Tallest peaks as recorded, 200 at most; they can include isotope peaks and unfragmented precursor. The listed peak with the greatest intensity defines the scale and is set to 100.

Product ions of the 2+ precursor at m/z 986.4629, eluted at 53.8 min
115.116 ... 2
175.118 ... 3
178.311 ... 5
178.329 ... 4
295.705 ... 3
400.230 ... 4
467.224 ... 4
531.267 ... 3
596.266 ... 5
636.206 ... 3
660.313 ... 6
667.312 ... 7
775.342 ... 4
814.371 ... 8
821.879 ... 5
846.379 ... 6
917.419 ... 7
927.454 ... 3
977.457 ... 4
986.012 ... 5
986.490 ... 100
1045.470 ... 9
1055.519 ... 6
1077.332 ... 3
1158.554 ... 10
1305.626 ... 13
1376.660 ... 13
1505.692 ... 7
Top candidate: ISEHEAFLQAADEMPQR (0.99)
Modified residues: none
Elemental formula: C84H130N24O29S
Calculated monoisotopic mass: 1970.9156 Da
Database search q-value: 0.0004
Precursor neutral mass: 1970.911 Da
Stretches of unproven order: I1-E3, P15-Q16
Fragment ions:
mz,ion
1305.63,y11
1376.66,y12
1158.55,y10
1045.47,y9
814.37,b7
667.31,b6
1505.69,y13
917.42,y8
1055.52,b9
846.38,y7
660.31,y5
821.88,y14²⁺
596.27,b5
467.22,b4
775.34,y6
400.23,y3
977.46,p-H2O²⁺
927.45,b8
531.27,y4
175.12,y1

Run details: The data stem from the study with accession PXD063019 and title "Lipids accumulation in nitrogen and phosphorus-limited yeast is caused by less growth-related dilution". Organisms in this study: Yarrowia lipolytica and Rhodotorula toruloides. Digestion protease: trypsin. Spectra were acquired by HCD fragmentation.